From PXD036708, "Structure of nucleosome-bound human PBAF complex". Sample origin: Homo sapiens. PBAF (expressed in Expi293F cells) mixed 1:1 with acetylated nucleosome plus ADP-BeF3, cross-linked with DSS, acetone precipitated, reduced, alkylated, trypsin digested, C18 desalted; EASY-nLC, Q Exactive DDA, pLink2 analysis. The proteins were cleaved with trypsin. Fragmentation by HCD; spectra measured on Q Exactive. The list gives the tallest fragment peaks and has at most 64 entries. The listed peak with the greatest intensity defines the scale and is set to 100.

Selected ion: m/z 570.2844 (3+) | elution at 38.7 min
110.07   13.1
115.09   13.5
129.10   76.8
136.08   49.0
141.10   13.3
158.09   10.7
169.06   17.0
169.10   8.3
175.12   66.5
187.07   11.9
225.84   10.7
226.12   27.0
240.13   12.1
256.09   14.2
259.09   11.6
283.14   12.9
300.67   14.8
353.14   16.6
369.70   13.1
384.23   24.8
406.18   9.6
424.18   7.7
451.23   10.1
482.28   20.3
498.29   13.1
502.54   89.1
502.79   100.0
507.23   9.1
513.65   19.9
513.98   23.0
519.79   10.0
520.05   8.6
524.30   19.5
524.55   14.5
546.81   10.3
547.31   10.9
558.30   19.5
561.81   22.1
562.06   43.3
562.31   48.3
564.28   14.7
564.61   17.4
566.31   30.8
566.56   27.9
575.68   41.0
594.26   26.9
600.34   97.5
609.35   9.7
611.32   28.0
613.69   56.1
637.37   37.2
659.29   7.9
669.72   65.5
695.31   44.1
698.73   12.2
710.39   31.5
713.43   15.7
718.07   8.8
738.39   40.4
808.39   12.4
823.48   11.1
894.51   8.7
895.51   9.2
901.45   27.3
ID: RLNPQEYLTSTAC(+57.02)R
Assignment confidence: 0.99
Modifications: carbamidomethylation on C13
Molecular formula: C71H117N23O24S
Theoretical neutral mass: 1707.8363 Da
Matched intensity: 27%
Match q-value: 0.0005
Precursor neutral mass: 1707.831 Da
Specificity: one end was not made by the enzyme
Order not shown by the fragments: R1-N3, P4-Q5, A12-C13
Peak labels: y1+ at 175.12; immonium Y at 136.08; y6+ at 695.31; b6+ at 738.39; a6+ at 710.39; b7+ at 901.45; y5+ at 594.26; b3+ at 384.23; b9++ at 558.30; precursor-NH3+++ at 564.61; precursor-H2O+++ at 564.28; b6++ at 369.70; y7+ at 808.39; y1-NH3+ at 158.09; b7++ at 451.23; b5+ at 609.35; y3+ at 406.18; y4+ at 507.23